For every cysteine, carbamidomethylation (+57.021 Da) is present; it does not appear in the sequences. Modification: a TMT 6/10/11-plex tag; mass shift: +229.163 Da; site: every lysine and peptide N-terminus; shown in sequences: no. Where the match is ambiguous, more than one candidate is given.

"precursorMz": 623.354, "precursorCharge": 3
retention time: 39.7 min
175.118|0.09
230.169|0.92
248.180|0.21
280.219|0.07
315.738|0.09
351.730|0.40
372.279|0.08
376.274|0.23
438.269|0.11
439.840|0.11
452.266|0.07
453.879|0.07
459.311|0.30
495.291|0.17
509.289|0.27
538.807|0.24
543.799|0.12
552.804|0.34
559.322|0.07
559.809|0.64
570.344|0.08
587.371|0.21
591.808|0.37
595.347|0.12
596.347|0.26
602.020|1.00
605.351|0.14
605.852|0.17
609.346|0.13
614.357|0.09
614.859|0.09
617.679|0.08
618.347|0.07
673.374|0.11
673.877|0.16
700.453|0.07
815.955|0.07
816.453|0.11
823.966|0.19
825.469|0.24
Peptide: KDNSNSLQM(+15.99)K, very strong
Modifications: oxidation on M9
Molecular formula: C70[13C]12H141N18[15N]3O25S
Share of listed intensity explained: 53%
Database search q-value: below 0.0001
Taxon: Mus musculus
Precursor neutral mass: 1867.040 Da
Matched peaks: 602.02 is prec-CH4SO+++; 230.17 is tag ion; 351.73 is b2++; 552.80 is b6++; 459.31 is y2-CH4SO+; 509.29 is b5++; 376.27 is y1+; 587.37 is y3-CH4SO+; 673.88 is b8++ iso1; 609.35 is b7++; 543.80 is b6-H2O++; 673.37 is b8++; 617.68 is prec-NH3+++; 700.45 is y4-CH4SO+; 452.27 is b4++

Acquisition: The sample was obtained from Mus musculus. Conditions of this sample: material: CD4+ T cell blasts; extract: streptavidin affinity purification; mixed: p110δ-AviTag vs control pull-down, unstimulated vs TCR-stimulated. The proteins had been digested by trypsin. The measurements used Q Exactive Plus as the mass spectrometer and HCD for fragmentation.